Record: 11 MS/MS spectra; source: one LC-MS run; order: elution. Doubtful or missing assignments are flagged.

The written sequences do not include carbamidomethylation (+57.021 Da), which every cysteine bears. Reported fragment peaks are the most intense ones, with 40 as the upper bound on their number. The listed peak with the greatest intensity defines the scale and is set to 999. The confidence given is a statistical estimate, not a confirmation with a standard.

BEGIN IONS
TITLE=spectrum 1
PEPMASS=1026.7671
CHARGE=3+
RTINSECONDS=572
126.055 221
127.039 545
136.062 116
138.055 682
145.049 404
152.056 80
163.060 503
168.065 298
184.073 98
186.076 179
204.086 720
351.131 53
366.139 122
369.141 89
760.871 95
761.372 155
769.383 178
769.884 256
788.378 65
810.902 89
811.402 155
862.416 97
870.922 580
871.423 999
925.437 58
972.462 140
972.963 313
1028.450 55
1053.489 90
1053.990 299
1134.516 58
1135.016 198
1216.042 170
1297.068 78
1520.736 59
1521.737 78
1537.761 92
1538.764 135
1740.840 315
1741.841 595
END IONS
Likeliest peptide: unassigned

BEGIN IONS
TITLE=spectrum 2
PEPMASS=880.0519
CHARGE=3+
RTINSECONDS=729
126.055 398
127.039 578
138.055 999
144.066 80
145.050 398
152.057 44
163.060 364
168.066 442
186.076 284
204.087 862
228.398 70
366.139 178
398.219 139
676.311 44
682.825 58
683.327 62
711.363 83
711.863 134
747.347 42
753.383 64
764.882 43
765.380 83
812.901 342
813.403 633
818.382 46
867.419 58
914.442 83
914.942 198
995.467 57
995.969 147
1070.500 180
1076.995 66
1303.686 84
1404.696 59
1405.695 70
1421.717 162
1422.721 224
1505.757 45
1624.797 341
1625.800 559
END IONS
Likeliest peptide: LFHYDAAKN(+1216.42)QSK, probability 0.90
Identified fragments: 398.22 b(3)+ | 676.31 b(5)+ | 747.35 b(6)+ | 818.38 b(7)+ | 138.06 oxonium HexNAc fragment | 144.07 oxonium HexNAc fragment | 168.07 oxonium HexNAc-2H2O | 186.08 oxonium HexNAc-H2O | 204.09 oxonium HexNAc | 366.14 oxonium HexHexNAc | 711.36 Y0++ | 812.90 Y1++ | 914.44 Y2++ | 995.47 Y3++ | 1421.72 Y0+ | 1624.80 Y1+ | 711.86 Y0++ isotope | 813.40 Y1++ isotope | 1422.72 Y0+ isotope | 1625.80 Y1+ isotope

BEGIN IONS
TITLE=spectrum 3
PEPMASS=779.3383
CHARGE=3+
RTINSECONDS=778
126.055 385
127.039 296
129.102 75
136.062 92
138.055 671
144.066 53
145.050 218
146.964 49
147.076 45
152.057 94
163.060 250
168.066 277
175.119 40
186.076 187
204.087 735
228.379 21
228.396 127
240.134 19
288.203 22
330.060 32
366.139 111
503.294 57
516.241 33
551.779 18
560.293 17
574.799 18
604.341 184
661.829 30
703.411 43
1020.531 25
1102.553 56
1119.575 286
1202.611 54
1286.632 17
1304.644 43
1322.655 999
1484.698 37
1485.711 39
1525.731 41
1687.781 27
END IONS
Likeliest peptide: SSQN(+1216.42)VTSQLR, probability 0.90
Identified fragments: 175.12 y(1)+ | 288.20 y(2)+ | 503.29 y(4)+ | 604.34 y(5)+ | 703.41 y(6)+ | 516.24 b(5)+ | 147.08 a(2)+ | 138.06 oxonium HexNAc fragment | 144.07 oxonium HexNAc fragment | 168.07 oxonium HexNAc-2H2O | 186.08 oxonium HexNAc-H2O | 204.09 oxonium HexNAc | 366.14 oxonium HexHexNAc | 560.29 Y0++ | 661.83 Y1++ | 1119.58 Y0+ | 1322.66 Y1+ | 1525.73 Y2+ | 1687.78 Y3+

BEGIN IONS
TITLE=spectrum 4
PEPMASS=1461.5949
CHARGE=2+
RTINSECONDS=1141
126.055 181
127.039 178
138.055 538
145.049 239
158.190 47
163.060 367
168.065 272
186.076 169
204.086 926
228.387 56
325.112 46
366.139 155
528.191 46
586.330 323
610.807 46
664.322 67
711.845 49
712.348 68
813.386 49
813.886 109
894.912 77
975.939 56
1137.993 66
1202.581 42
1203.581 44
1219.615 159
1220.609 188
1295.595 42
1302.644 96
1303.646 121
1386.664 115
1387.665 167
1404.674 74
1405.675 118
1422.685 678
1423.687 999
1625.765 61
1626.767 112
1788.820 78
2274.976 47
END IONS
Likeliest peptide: unidentified

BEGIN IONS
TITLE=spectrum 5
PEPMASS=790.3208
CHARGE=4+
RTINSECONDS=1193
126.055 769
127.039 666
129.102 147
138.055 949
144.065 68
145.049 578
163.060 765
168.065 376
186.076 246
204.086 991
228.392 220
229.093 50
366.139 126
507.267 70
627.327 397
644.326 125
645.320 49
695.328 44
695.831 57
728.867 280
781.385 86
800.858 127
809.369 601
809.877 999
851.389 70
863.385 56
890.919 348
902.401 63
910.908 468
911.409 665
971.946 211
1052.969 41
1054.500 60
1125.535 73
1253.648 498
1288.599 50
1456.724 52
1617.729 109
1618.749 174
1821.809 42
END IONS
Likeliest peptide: N(+1540.53)NTYACLHHFANR, probability 0.90
Identified fragments: 507.27 y(4)+ | 644.33 y(5)+ | 781.39 y(6)+ | 1054.50 y(8)+ | 1125.54 y(9)+ | 1288.60 y(10)+ | 695.33 y(11)++ | 229.09 b(2)+ | 138.06 oxonium HexNAc fragment | 144.07 oxonium HexNAc fragment | 168.07 oxonium HexNAc-2H2O | 186.08 oxonium HexNAc-H2O | 204.09 oxonium HexNAc | 366.14 oxonium HexHexNAc | 809.37 Y0++ | 910.91 Y1++ | 1617.73 Y0+ | 695.83 y(11)++ isotope | 809.88 Y0++ isotope | 911.41 Y1++ isotope

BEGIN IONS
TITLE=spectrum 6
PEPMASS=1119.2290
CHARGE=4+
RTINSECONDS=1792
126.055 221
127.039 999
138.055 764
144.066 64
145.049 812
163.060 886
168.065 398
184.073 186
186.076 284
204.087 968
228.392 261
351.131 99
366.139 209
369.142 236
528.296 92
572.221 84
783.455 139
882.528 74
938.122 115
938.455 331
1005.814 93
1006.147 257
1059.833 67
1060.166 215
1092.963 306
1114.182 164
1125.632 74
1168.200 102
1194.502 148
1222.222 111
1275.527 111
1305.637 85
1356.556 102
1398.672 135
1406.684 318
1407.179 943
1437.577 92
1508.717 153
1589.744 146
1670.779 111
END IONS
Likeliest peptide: no confident match

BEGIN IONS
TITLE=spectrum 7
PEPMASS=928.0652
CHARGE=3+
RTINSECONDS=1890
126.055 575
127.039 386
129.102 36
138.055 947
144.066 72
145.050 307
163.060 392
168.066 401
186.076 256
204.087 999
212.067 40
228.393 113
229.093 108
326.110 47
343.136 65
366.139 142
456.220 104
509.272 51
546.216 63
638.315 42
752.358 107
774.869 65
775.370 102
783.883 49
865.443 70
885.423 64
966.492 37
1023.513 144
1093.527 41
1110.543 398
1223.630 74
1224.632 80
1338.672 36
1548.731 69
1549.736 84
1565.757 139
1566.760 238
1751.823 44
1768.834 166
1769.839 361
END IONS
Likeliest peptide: NNN(+1216.42)ISGTLNENTFK, probability 0.90
Identified fragments: 509.27 y(4)+ | 638.32 y(5)+ | 752.36 y(6)+ | 865.44 y(7)+ | 966.49 y(8)+ | 1023.51 y(9)+ | 1110.54 y(10)+ | 1223.63 y(11)+ | 229.09 b(2)+ | 343.14 b(3)+ | 456.22 b(4)+ | 129.10 y(1)-H2O+ | 1093.53 y(10)-NH3+ | 212.07 b(2)-NH3+ | 326.11 b(3)-NH3+ | 138.06 oxonium HexNAc fragment | 144.07 oxonium HexNAc fragment | 168.07 oxonium HexNAc-2H2O | 186.08 oxonium HexNAc-H2O | 204.09 oxonium HexNAc | 366.14 oxonium HexHexNAc | 1565.76 Y0+ | 1768.83 Y1+ | 1224.63 y(11)+ isotope | 1566.76 Y0+ isotope

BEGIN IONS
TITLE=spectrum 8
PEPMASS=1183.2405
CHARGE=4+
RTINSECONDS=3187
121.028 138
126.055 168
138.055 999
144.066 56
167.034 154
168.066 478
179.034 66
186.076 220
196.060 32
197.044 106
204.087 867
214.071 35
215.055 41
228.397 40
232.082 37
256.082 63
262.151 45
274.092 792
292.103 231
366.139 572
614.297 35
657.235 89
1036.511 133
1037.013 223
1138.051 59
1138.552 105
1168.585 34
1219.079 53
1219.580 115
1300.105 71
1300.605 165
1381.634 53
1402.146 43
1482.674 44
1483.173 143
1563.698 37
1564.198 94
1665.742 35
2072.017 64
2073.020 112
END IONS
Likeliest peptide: KLCPDCPLLAPLN(+2861.00)DSR, probability 0.90
Identified fragments: 262.15 y(2)+ | 614.30 b(5)+ | 1168.59 b(10)+ | 138.06 oxonium HexNAc fragment | 144.07 oxonium HexNAc fragment | 168.07 oxonium HexNAc-2H2O | 186.08 oxonium HexNAc-H2O | 204.09 oxonium HexNAc | 274.09 oxonium NeuAc-H2O | 292.10 oxonium NeuAc | 366.14 oxonium HexHexNAc | 657.24 oxonium HexHexNAcNeuAc | 1036.51 Y1++ | 1138.05 Y2++ | 1219.08 Y3++ | 1300.11 Y4++ | 2072.02 Y1+ | 1037.01 Y1++ isotope | 1138.55 Y2++ isotope | 1219.58 Y3++ isotope | 1300.61 Y4++ isotope | 2073.02 Y1+ isotope

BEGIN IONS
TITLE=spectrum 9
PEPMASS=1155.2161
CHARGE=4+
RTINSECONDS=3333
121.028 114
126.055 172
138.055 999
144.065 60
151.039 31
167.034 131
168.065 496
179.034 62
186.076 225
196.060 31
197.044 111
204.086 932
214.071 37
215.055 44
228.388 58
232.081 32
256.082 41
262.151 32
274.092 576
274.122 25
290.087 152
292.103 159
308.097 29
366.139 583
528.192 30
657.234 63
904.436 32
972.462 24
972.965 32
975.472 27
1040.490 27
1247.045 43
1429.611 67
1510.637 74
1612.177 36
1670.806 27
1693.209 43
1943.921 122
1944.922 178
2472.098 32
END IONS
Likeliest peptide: unassigned

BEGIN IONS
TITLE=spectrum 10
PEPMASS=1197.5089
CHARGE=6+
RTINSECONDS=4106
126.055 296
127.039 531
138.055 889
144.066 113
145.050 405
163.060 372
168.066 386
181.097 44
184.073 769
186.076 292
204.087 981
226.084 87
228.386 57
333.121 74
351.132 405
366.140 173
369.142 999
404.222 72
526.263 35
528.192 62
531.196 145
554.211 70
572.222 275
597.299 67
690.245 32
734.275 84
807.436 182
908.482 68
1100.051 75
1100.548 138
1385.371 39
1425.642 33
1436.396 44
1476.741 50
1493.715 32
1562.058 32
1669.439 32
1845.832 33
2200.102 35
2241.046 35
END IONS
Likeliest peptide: no reliable match

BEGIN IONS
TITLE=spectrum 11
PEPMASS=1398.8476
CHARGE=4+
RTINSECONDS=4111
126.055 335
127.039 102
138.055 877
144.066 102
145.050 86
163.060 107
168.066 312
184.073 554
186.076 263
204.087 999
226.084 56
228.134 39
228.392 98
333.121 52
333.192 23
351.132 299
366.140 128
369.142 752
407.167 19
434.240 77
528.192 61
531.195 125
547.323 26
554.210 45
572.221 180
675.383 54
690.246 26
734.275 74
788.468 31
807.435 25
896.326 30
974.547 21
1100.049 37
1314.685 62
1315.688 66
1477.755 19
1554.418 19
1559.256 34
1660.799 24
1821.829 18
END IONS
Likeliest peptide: unidentified

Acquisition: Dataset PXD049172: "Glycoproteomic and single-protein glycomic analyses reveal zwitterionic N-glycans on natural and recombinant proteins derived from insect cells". The study covers Spodoptera frugiperda and Trichoplusia ni. Sf9 cells grown 4 days in plain IPL-41 medium, lysed in urea, reduced, alkylated and trypsin-digested; C18-SPE cleanup, then IP-HILIC (TSK-Amide 80) glycopeptide fractionation; data-dependent nanoLC-ESI-MS/MS on an Orbitrap Exploris 480. Conditions of this sample: strain: Sf9; material: whole cell lysate; medium: IPL-41 medium without additives; time: 4 days; extract: tryptic glycopeptides, IP-HILIC enriched; fraction: IP-HILIC fraction 37. Protein digestion was performed with trypsin. Spectrometer: Orbitrap Exploris 480.